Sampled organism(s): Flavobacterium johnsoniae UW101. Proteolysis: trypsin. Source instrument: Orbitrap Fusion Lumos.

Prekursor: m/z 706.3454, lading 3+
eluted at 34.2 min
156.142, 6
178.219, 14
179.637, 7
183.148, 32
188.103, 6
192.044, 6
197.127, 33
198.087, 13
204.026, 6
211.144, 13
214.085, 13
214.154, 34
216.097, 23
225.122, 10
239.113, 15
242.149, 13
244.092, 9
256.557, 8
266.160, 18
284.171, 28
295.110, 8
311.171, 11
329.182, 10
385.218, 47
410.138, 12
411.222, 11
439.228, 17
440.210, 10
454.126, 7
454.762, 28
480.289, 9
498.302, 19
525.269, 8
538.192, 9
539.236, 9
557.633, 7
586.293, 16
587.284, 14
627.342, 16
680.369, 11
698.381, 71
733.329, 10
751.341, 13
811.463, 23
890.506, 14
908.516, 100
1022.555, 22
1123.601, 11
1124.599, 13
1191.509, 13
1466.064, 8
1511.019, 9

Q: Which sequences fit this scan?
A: QLSQFM[Oxidation]DQTNPLAEITHK
Certainty: very high, 99%

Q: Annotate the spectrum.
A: 284.171 is y2, 385.218 is y3, 498.302 is y4, 627.342 is y5, 698.381 is y6, 811.463 is y7, 908.516 is y8, 454.762 is y8^2, 1022.555 is y9, 1123.601 is y10, 242.149 is b2, 329.182 is b3, 751.341 is b6, 266.160 is y2-18, 480.289 is y4-18, 680.369 is y6-18, 890.506 is y8-18, 225.122 is b2-17, 311.171 is b3-18, 439.228 is b4-18, 440.210 is b4-17, 586.293 is b5-18, 587.284 is b5-17, 733.329 is b6-18, 1191.509 is b10-18, 214.154 is a2, 183.148 is internal PL-28, 188.103 is internal SQ-28, 198.087 is internal SQ-18, 211.144 is internal PL, 216.097 is internal SQ, 239.113 is internal TH, 244.092 is internal DQ, 295.110 is internal FM[Oxidation], 410.138 is internal FM[Oxidation]D, 411.222 is internal PLAE, 538.192 is internal QFM[Oxidation]D, 1124.599 is y10 iso1

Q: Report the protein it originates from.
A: DNA-directed RNA polymerase subunit beta (rpoB, A5FIJ3), residues 470 to 487.

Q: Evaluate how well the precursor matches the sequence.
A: m/z calculated: 706.3492. Resulting error: -5.4 ppm.